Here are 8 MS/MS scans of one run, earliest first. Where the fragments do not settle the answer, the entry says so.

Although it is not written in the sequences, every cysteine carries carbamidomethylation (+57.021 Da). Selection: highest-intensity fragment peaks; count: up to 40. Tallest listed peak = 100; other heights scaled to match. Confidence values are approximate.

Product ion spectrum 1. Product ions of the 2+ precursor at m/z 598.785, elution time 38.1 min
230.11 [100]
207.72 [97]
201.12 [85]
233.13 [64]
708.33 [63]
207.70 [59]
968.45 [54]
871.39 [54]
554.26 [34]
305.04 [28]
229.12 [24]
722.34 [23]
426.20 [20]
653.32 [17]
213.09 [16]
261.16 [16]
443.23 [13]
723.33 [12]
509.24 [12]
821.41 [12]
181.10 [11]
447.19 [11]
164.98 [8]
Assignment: VEPYGENFNK
ID confidence: 85%
Chemical formula: C54H77N13O18
Calculated monoisotopic mass: 1195.5510 Da
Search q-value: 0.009
Neutral mass: 1195.555 Da
Peak identities: 201.12 a2 | 229.12 b2 | 261.16 y2 | 447.19 int(EPYG) | 708.33 y6 | 871.39 y7 | 968.45 y8

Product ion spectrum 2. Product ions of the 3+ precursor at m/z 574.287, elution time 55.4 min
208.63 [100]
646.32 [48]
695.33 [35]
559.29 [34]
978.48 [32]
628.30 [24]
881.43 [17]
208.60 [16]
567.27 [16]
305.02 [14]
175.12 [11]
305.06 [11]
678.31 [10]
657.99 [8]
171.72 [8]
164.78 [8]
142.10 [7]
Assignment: RISSDSPPSVQFMNR
ID confidence: 99%
Chemical formula: C72H117N23O24S
Calculated monoisotopic mass: 1719.8363 Da
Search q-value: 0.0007
Neutral mass: 1719.839 Da
Peak identities: 175.12 y1 | 559.29 b5 | 567.27 y4 | 628.30 b6-H2O | 646.32 b6 | 678.31 y5-NH3 | 695.33 y5 | 881.43 y7 | 978.48 y8

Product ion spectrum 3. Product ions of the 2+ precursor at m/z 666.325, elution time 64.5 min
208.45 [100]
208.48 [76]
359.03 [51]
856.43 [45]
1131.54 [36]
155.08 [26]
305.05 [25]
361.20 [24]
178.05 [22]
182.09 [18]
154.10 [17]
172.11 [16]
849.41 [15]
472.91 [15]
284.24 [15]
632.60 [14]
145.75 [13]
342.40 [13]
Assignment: GTGPYPPSVDWR
ID confidence: 60%
Neutral mass: 1330.635 Da
Peak identities: 361.20 y2 | 856.43 b9

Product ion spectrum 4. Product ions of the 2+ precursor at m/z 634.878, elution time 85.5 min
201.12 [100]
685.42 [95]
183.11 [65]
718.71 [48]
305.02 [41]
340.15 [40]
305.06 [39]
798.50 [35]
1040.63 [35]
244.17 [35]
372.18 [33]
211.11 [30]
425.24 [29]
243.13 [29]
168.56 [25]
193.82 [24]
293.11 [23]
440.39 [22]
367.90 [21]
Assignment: EVELIIQVTPK
ID confidence: 90%
Chemical formula: C58H101N13O18
Calculated monoisotopic mass: 1267.7388 Da
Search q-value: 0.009
Neutral mass: 1267.741 Da
Peak identities: 201.12 a2 | 211.11 b2-H2O | 243.13 int(EL) | 244.17 y2 | 340.15 b3-H2O | 685.42 y6 | 798.50 y7 | 1040.63 y9

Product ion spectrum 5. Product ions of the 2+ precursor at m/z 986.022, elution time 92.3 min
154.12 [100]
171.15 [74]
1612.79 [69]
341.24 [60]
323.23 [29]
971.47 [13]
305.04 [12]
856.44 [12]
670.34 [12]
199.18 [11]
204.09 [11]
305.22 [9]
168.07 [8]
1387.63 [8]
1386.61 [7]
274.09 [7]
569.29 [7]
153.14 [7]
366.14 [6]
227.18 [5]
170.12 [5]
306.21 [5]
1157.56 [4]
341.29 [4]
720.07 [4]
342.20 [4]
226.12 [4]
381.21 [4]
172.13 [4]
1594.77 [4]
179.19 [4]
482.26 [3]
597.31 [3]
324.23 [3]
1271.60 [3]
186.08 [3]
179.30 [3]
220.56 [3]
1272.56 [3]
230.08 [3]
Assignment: unassigned
Neutral mass: 1970.029 Da

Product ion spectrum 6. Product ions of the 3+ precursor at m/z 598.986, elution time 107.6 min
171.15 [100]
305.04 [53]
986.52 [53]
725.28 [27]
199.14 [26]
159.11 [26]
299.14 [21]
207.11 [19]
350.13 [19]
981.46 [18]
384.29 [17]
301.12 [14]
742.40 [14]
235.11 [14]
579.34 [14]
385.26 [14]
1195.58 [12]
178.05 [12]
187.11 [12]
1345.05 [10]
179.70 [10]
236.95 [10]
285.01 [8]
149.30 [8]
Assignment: unassigned
Neutral mass: 1793.936 Da

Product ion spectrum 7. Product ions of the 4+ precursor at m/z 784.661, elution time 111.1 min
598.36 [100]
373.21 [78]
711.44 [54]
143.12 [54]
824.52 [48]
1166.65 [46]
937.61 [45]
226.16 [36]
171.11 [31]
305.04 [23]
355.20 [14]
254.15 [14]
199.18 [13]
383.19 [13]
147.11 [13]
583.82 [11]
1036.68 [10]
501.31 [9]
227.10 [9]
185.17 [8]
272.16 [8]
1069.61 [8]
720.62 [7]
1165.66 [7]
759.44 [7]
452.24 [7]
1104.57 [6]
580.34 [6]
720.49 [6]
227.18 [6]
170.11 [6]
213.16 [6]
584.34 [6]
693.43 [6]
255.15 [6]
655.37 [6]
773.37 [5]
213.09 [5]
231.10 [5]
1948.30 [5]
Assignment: unknown
Neutral mass: 3134.615 Da

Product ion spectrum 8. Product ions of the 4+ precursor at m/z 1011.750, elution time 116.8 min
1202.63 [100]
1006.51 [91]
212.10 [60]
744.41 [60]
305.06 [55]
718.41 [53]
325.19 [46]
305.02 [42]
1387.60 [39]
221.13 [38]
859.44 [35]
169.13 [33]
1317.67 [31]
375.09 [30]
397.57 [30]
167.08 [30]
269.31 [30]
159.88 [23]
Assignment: TFPNLYTLATGLYPESHGIVGNSMYDPVFDATFHLR
ID confidence: 60%
Neutral mass: 4042.971 Da
Peak identities: 212.10 int(PN) | 221.13 a2 | 325.19 int(PNL) | 744.41 y6 | 859.44 y7 | 1006.51 y8 | 1202.63 y10 | 1317.67 y11

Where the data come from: The study's record names Homo sapiens and Mus musculus. Protein cleavage by trypsin. Peptides were fragmented with HCD and the spectra were recorded on Q Exactive.